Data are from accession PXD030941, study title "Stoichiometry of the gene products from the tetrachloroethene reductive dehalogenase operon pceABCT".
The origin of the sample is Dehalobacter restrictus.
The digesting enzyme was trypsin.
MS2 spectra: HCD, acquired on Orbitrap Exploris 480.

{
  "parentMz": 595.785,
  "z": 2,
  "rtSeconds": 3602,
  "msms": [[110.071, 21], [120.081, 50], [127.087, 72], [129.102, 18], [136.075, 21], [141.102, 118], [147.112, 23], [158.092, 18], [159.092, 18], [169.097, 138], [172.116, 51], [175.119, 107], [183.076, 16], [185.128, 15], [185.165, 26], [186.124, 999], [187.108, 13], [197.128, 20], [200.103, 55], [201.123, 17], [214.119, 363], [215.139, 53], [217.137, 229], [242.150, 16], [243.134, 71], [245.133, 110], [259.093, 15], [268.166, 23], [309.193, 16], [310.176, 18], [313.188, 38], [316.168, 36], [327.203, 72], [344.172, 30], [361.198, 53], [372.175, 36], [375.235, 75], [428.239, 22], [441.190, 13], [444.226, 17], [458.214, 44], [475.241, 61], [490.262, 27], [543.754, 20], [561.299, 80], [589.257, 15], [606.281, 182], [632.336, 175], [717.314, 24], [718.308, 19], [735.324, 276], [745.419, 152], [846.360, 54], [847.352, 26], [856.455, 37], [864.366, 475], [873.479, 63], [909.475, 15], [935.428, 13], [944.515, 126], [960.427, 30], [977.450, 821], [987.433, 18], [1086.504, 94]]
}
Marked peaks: {"a2": 186.124, "y7": 977.450, "y6": 864.366, "b2": 214.119, "y5": 735.324, "y4": 606.281, "y1": 175.119, "b3": 327.203, "int LE": 243.134, "y3": 475.241, "y6-H2O": 846.360, "int LE-CO": 215.139, "y2": 361.198, "y3-NH3": 458.214, "int LEE": 372.175, "y7-NH3": 960.427, "y2-NH3": 344.172, "y5-H2O": 717.314, "b3-NH3": 310.176, "imm. W": 159.092, "y1-NH3": 158.092, "b3-H2O": 309.193, "int EE": 259.093, "y4-NH3": 589.257}
Potential peptides:
#1 NVLEEMNWR | secure, 99%
PTMs: none
Chemical formula: C51H79N15O16S
Calculated monoisotopic mass: 1189.5550 Da
Species: Dehalobacter restrictus
Observed mass: 1189.555 Da
Order not fixed by the main ion series: N1-V2
Likely also present: MLAQLAADISR/2 at m/z 594.82, with b2 245.133, b3 316.168, y3 375.235, b4 444.226, y4 490.262, y5 561.299, y6 632.336, y7 745.419, y8 873.479, y9 944.515